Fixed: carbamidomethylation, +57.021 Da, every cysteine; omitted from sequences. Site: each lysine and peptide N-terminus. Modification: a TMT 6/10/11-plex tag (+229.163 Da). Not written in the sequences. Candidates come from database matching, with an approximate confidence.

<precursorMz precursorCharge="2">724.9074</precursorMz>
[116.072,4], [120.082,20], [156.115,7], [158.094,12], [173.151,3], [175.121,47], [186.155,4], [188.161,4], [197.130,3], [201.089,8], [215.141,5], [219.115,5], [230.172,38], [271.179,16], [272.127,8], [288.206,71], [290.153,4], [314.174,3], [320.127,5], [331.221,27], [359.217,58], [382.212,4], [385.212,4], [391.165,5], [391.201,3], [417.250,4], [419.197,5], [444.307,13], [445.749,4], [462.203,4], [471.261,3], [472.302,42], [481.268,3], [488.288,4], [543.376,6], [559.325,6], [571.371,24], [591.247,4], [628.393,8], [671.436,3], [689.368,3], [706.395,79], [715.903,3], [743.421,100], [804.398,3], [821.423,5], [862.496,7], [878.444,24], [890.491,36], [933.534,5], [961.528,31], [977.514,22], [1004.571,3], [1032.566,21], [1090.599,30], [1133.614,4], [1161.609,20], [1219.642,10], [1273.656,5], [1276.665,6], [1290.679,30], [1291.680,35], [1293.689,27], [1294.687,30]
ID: ELVGDFAAEIR
Reliability: 99%
Elemental formula: C62[13C]4H106N15[15N]O20
Explained intensity: 81%
Bonds covered: 10 of 10
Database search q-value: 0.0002
Protein: Large ribosomal subunit protein uL6 (rplF, B8G1Y1)
Order not shown by the fragments: none
Fragment ions: 743.421 is b5, 706.395 is y6, 288.206 is y2, 359.217 is b1, 175.121 is y1, 472.302 is b2, 230.172 is cleaved tag, 890.491 is b6, 961.528 is b7, 1090.599 is y10, 331.221 is a1, 878.444 is y8, 571.371 is b3, 977.514 is y9, 1032.566 is b8, 1161.609 is b9, 120.082 is immonium F, 271.179 is y2-NH3, 444.307 is a2, 158.094 is y1-NH3, 628.393 is b4, 272.127 is int(VGD), 201.089 is int(AE), 862.496 is a6, 559.325 is y5, 543.376 is a3, 391.165 is int(GDFA), 419.197 is int(VGDF), 821.423 is y7, 219.115 is int(FA), 320.127 is int(GDF), 933.534 is a7, 488.288 is y4, 1133.614 is a9, 290.153 is int(FAA), 385.212 is int(LVGD), 417.250 is y3, 471.261 is y4-NH3, 715.903 is p-H2O++, 804.398 is y7-NH3, 689.368 is y6-NH3, 1004.571 is a8, 314.174 is int(AEI)

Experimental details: The sample was sourced from Desulfitobacterium hafniense DCB-2. The peptides come from proteins digested with trypsin. Peptides were fragmented with HCD and the spectra were recorded on Orbitrap Fusion Lumos.